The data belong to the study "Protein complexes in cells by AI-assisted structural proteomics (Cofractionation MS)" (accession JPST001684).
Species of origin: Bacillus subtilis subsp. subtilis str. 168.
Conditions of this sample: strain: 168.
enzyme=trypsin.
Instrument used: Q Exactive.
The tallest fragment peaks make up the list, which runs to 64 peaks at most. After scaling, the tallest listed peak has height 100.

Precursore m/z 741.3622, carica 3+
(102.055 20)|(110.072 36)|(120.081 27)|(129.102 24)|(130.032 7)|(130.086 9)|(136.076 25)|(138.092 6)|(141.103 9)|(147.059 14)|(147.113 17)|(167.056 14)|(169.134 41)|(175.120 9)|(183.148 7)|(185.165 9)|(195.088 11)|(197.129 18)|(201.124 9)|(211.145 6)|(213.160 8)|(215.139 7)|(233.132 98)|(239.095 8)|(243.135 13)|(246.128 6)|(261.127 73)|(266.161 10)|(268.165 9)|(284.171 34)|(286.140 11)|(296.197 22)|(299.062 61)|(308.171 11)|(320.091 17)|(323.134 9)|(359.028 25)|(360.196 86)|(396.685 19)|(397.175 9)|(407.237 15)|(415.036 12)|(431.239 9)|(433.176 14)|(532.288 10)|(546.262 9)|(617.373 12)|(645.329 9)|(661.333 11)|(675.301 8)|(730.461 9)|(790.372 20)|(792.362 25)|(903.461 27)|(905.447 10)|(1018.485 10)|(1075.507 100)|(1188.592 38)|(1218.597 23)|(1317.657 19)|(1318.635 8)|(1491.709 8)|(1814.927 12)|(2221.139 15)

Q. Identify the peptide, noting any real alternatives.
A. M[Oxidation]LVLGDM[Oxidation]LELGDLEETFHK
Confidence: 99%

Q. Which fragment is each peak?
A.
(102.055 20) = Imm-E|(110.072 36) = Imm-H|(120.081 27) = Imm-F|(129.102 24) = y1-H2O|(130.032 7) = unknown|(130.086 9) = y1-NH3|(136.076 25) = unknown|(138.092 6) = unknown|(141.103 9) = unknown|(147.059 14) = unknown|(147.113 17) = y1|(167.056 14) = unknown|(169.134 41) = unknown|(175.120 9) = unknown|(183.148 7) = unknown|(185.165 9) = internal LV-CO|(195.088 11) = unknown|(197.129 18) = b2-CH4SO|(201.124 9) = unknown|(211.145 6) = unknown|(213.160 8) = internal LV|(215.139 7) = internal LE-CO|(233.132 98) = a2|(239.095 8) = unknown|(243.135 13) = internal LE|(246.128 6) = unknown|(261.127 73) = b2|(266.161 10) = y2-H2O|(268.165 9) = unknown|(284.171 34) = y2|(286.140 11) = internal LGD|(296.197 22) = b3-CH4SO|(299.062 61) = unknown|(308.171 11) = unknown|(320.091 17) = internal GDM[Oxidation]|(323.134 9) = unknown|(359.028 25) = unknown|(360.196 86) = b3|(396.685 19) = unknown|(397.175 9) = unknown|(407.237 15) = unknown|(415.036 12) = unknown|(431.239 9) = y3|(433.176 14) = internal LGDM[Oxidation]|(532.288 10) = y4|(546.262 9) = unknown|(617.373 12) = unknown|(645.329 9) = b6|(661.333 11) = y5|(675.301 8) = unknown|(730.461 9) = unknown|(790.372 20) = y6|(792.362 25) = b7|(903.461 27) = y7|(905.447 10) = b8|(1018.485 10) = y8|(1075.507 100) = y9|(1188.592 38) = y10|(1218.597 23) = unknown|(1317.657 19) = unknown|(1318.635 8) = unknown|(1491.709 8) = unknown|(1814.927 12) = unknown|(2221.139 15) = unknown

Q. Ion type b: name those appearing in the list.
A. b2, b3, b6, b7 and b8.

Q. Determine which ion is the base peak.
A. m/z 1075.507 is y9: the last 9 residues (GDLEETFHK), charge 1+.

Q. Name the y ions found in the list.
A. y1, y2, y3, y4, y5, y6, y7, y8, y9 and y10.